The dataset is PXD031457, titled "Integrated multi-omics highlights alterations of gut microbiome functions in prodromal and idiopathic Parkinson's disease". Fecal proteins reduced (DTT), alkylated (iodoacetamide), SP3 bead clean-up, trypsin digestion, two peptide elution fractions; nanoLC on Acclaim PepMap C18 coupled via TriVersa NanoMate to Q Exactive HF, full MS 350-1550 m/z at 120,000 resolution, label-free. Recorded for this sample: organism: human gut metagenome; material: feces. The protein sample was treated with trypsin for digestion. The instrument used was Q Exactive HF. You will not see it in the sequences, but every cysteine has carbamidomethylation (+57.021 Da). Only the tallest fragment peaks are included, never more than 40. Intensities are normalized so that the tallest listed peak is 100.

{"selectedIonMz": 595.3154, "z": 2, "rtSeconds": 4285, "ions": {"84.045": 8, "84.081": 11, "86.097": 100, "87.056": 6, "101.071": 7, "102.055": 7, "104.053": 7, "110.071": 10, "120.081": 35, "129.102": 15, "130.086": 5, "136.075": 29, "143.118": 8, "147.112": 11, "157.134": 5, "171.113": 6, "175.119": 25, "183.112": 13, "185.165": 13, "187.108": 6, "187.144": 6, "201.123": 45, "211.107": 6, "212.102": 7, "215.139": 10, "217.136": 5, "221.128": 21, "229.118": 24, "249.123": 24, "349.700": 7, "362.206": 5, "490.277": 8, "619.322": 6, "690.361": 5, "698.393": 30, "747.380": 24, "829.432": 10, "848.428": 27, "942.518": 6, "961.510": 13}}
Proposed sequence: DLITGAEALMR
Match probability: 80%
Lower-ranked matches: EVITGAEALMR 5%
The evidence is split between these peptides.
Fragment matches for the leading candidate: E-18 immonium = 84.045, L/I immonium = 86.097, E immonium = 102.055, M immonium = 104.053, y1 = 175.119, int. IT-28 = 187.144, a2 = 201.123, b2-18 = 211.107, int. IT = 215.139, b2 = 229.118, y4 = 490.277, y5 = 619.322, y6 = 690.361, y7 = 747.380, y8 = 848.428, y9 = 961.510